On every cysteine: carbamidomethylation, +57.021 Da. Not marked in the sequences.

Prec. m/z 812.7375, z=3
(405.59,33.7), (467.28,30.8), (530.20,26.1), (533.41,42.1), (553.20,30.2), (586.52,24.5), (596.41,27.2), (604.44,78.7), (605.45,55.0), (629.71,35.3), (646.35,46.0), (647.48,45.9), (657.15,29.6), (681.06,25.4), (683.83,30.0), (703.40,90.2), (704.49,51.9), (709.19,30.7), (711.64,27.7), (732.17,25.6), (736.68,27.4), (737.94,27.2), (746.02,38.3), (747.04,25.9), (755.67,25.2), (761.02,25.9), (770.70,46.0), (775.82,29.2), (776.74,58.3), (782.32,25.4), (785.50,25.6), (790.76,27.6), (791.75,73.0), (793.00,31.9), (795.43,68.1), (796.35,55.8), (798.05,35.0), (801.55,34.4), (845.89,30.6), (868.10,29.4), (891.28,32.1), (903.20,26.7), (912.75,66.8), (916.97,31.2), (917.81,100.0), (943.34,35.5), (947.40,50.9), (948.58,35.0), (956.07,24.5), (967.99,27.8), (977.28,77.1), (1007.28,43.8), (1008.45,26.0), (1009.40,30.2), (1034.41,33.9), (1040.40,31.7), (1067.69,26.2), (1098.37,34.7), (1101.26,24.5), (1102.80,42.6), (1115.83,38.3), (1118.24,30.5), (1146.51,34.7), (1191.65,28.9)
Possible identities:
1. EIELEDAFENMGAK[+43.0058]LVAEVASK - 40%
Peak identities: 533.41 is y5; 604.44 is y6; 703.40 is y7; 530.20 is y10 2+; 1115.83 is y11; 732.17 is y20 3+; 947.40 is b8; 916.97 is b16 2+; 736.68 is y14-H2O 2+; 903.20 is y17-H2O 2+; 596.41 is b5-H2O; 782.32 is b7-H2O; 586.52 is y6-H2O or a5; 681.06 is y13 2+ or b12-H2O 2+; 704.49 is y7 M+1; 948.58 is b8 M+1

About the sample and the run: Sample: Bacillus subtilis subsp. subtilis str. 168. Protein digestion was performed with trypsin. Fragmentation by CID. The fragment scans are low resolution (about ±0.5 m/z).